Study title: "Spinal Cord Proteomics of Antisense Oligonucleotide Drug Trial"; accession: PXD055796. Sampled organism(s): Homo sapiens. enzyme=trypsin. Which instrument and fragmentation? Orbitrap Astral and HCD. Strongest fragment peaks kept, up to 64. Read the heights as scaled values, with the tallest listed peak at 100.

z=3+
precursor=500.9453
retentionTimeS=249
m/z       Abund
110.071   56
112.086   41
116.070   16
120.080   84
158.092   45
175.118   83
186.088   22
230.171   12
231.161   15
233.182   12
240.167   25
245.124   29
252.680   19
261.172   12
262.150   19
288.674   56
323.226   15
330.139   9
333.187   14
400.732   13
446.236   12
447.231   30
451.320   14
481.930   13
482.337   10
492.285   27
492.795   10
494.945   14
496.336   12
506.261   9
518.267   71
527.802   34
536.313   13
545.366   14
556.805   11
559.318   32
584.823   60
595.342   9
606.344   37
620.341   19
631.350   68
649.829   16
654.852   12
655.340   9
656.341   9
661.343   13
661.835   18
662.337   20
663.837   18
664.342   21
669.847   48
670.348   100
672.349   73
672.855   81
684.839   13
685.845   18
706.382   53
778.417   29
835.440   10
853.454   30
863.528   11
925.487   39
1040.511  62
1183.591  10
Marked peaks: {"112.086": "imm. R-NH3", "120.080": "imm. F", "158.092": "y1-NH3", "175.118": "y1", "186.088": "internal-AN", "231.161": "b1++", "245.124": "y2-NH3", "262.150": "y2", "288.674": "b2++", "333.187": "y3", "446.236": "internal-FLAN", "447.231": "y4", "492.285": "b5++", "494.945": "parent-H2O+++", "518.267": "y5", "527.802": "b6++", "559.318": "b2-NH3", "584.823": "b7++", "620.341": "b8++", "631.350": "y6", "654.852": "b9-H2O++", "655.340": "b9-NH3++", "706.382": "b3-NH3", "778.417": "y7", "853.454": "b4-NH3", "925.487": "y8", "1040.511": "y9"}
Suggested sequence: [TMTpro]-RDFFLANASR, very high
Monoisotopic mass: 1499.8170 Da
Backbone bonds with an ion: 9 of 9
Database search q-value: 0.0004
Protein: Calpain-1 catalytic subunit (CAPN1, P07384)
Position in protein: 462-471
Species: Homo sapiens
Measured neutral mass: 1499.814 Da
Residues whose order the peaks leave open: none